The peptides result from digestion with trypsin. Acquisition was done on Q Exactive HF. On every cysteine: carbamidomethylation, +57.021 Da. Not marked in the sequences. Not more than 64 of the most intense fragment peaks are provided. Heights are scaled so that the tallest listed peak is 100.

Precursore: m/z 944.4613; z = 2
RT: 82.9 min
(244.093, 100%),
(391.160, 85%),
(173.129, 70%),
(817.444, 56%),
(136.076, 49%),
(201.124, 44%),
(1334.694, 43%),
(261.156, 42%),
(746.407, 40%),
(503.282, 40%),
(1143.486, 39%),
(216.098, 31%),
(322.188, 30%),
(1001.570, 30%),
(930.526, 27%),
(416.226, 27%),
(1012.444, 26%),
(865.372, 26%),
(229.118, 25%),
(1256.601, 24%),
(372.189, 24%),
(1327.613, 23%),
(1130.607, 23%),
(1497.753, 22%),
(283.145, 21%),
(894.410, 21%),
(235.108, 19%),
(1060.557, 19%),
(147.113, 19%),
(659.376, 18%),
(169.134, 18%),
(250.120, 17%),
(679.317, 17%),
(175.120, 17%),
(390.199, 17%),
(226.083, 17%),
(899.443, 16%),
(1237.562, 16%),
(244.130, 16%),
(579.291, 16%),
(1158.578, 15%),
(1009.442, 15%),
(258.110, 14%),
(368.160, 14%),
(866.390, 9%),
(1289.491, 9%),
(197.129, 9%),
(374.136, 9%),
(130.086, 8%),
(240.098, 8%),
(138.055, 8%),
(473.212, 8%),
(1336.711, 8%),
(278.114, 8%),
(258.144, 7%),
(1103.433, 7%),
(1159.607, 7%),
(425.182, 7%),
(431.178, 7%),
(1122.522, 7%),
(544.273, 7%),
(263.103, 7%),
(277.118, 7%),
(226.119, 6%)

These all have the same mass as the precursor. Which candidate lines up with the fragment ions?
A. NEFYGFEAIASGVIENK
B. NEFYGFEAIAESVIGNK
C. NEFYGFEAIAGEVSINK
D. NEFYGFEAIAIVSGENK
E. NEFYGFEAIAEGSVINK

Answer: A
Number of matched b and y ions: 14 for A, 11 for B, 11 for C, 12 for D and 11 for E.

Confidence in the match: very strong, 99%
Identified fragments:
ion	m/z
y1	147.113
y2	261.156
y3	390.199
y4	503.282
y6	659.376
y7	746.407
y8	817.444
y9	930.526
y10	1001.570
y11	1130.607
y13	1334.694
y14	1497.753
b2	244.093
b3	391.160
y1-NH3	130.086
y2-NH3	244.130
y3-H2O	372.189
b2-H2O	226.083
b3-NH3	374.136
a2	216.098
internal EF	277.118
internal FYG	368.160
immonium Y	136.076